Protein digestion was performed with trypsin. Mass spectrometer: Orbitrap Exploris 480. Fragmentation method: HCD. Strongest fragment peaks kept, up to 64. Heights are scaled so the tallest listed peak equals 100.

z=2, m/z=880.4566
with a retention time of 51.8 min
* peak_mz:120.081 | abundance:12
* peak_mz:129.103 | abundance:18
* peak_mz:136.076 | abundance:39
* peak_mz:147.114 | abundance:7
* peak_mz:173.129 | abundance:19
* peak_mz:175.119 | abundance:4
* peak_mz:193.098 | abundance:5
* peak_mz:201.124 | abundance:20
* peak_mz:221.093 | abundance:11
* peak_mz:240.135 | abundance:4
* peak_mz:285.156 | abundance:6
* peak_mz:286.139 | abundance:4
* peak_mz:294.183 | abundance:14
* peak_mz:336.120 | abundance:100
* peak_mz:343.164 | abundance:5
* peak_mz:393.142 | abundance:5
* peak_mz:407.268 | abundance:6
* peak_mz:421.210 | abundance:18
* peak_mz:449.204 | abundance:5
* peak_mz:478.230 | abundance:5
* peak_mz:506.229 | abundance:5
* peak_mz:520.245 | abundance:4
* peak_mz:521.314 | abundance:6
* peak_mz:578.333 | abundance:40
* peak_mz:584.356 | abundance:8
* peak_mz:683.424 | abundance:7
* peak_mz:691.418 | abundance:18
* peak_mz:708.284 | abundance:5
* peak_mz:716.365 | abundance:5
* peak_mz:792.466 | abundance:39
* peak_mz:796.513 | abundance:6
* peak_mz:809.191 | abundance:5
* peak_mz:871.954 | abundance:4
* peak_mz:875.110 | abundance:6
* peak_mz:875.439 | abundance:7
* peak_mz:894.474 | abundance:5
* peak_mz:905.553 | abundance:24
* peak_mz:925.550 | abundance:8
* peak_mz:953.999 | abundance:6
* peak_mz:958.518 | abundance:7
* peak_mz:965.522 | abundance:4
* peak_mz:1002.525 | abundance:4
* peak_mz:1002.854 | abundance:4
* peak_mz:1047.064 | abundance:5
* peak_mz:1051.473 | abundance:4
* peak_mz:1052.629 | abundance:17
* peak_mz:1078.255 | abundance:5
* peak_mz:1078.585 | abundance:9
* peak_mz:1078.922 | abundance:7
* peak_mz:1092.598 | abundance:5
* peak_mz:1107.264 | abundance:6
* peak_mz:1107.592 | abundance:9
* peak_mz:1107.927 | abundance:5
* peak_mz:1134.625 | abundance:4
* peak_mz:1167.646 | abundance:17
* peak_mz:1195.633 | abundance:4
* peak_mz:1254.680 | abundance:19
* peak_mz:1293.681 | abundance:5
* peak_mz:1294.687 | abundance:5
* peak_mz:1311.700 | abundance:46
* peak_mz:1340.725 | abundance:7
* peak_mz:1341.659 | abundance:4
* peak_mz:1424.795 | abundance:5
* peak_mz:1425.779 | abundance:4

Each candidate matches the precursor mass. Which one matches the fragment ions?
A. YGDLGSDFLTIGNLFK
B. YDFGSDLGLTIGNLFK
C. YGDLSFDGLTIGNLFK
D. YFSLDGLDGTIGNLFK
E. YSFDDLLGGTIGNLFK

Answer: A
How many b and y ions does each candidate match? 18 for A, 8 for B, 13 for C, 8 for D and 7 for E.

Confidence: very high
Fragment annotation: 120.081 is Imm-F | 129.103 is y1-H2O | 136.076 is Imm-Y | 147.114 is y1 | 193.098 is a2 | 221.093 is b2 | 285.156 is internal IGN | 286.139 is internal GDL | 294.183 is y2 | 336.120 is b3 | 343.164 is internal GDLG | 407.268 is y3 | 421.210 is a4 | 449.204 is b4 | 478.230 is a5 | 506.229 is b5 | 521.314 is y4 | 578.333 is y5 | 691.418 is y6 | 708.284 is b7 | 792.466 is y7 | 905.553 is y8 | 1051.473 is b10-H2O | 1052.629 is y9 | 1167.646 is y10 | 1254.680 is y11 | 1293.681 is y12-H2O | 1294.687 is y12-NH3 | 1311.700 is y12 | 1424.795 is y13
Apparently also in the isolation window: SLSPLQTIHEGLEAKFGELESAEKELVAQLPR, 4+, precursor 880.73. Ions: 175.119 is y1 | 201.124 is b2 | 584.356 is y5 | 683.424 is y6 | 796.513 is y7 | 925.550 is y8